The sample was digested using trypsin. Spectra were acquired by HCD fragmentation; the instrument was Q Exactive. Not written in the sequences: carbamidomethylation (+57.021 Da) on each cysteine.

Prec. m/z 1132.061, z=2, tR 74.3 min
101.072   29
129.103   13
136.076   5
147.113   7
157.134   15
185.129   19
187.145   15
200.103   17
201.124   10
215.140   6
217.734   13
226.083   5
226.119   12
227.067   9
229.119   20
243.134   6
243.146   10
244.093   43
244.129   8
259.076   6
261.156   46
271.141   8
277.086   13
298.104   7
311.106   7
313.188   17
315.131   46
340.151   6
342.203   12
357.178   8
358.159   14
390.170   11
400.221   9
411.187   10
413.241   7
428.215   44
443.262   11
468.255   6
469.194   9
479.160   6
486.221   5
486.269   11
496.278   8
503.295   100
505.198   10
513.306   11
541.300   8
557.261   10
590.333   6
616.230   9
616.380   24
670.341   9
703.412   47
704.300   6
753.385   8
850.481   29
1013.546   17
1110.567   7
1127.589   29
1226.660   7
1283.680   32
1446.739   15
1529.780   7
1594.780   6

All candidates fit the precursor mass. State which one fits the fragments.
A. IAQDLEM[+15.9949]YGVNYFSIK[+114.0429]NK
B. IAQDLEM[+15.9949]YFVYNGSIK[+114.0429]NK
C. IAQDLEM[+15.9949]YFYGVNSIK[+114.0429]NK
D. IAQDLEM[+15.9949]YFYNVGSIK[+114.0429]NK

Candidate A: IAQDLEM[+15.9949]YGVNYFSIK[+114.0429]NK. The matched b and y ions number 16 for A, 12 for B, 12 for C and 12 for D.

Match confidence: confident
Interpreted peaks: imm Q = 101.072 | y1-H2O = 129.103 | imm Y = 136.076 | y1 = 147.113 | a2 = 157.134 | b2 = 185.129 | int AQ = 200.103 | int SI = 201.124 | int LE-CO = 215.140 | int DL = 229.119 | int LE = 243.134 | y2-H2O = 243.146 | int QD = 244.093 | y2-NH3 = 244.129 | int EM[+15.9949]-H2O = 259.076 | y2 = 261.156 | int GVN = 271.141 | int EM[+15.9949] = 277.086 | int M[+15.9949]Y = 311.106 | b3 = 313.188 | int AQD = 315.131 | int DLE-H2O = 340.151 | int QDL = 357.178 | int DLE = 358.159 | int LEM[+15.9949] = 390.170 | a4 = 400.221 | b4-NH3 = 411.187 | b4 = 428.215 | int SIK[+114.0429] = 443.262 | int QDLE = 486.221 | y3-NH3 = 486.269 | y3 = 503.295 | int DLEM[+15.9949] = 505.198 | a5 = 513.306 | b5 = 541.300 | int FSIK[+114.0429] = 590.333 | y4 = 616.380 | b6 = 670.341 | y5 = 703.412 | b7-CH4SO = 753.385 | y6 = 850.481 | y7 = 1013.546 | y8-NH3 = 1110.567 | y8 = 1127.589 | y9 = 1226.660 | y10 = 1283.680 | y11 = 1446.739 | y12-CH4SO = 1529.780